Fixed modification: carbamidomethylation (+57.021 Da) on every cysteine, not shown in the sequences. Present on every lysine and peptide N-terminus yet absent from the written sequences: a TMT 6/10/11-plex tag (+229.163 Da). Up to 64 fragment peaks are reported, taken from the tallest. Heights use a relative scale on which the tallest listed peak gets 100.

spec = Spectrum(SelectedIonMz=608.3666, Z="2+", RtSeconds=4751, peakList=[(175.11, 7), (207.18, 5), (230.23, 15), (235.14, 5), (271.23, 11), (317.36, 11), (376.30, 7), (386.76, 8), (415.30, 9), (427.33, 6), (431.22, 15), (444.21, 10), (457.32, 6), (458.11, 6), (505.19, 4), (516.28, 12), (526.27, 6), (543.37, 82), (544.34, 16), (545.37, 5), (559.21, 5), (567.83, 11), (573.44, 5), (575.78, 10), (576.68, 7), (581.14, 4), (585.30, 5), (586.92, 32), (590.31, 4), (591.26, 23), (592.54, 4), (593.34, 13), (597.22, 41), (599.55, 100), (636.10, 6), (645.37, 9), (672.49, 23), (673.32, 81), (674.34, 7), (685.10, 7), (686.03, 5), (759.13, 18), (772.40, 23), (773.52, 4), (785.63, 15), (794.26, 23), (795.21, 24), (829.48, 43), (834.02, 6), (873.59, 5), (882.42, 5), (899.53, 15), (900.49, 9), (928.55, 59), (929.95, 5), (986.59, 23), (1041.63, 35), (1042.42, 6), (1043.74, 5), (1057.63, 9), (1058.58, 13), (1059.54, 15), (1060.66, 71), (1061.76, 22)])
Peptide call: SNIEVGVIR
Conf.: confident
Molecular formula: C50[13C]4H95N14[15N]O16 | Precursor error: +0.1 ppm | Intensity explained: 55% | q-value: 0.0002 | Neutral mass: 1214.719 Da | Stretches of unproven order: none
Fragment matches: y(1) = 175.11; y(2)-17 = 271.23; b(1) = 317.36; y(4)-17 = 427.33; b(2) = 431.22; y(4) = 444.21; a(3) = 516.28; y(5) = 543.37; b(3) = 544.34; b(3) iso1 = 545.37; prec-18^2+ = 599.55; a(4) = 645.37; y(6) = 672.49; b(4) = 673.32; b(4) iso1 = 674.34; b(5) = 772.40; b(5) iso1 = 773.52; y(7) = 785.63; b(6) = 829.48; y(8)-17 = 882.42; y(8) = 899.53; y(8) iso1 = 900.49; b(7) = 928.55; b(8) = 1041.63

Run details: The sample under study is from Paratrimastix pyriformis. Sample conditions: material: cells; tmt channels: differential centrifugation subcellular fractions (LOPIT). Peptides were produced with trypsin as the protease. The instrument was Orbitrap Fusion, and the fragmentation method was CID. Fragment m/z values are accurate only to about 0.5.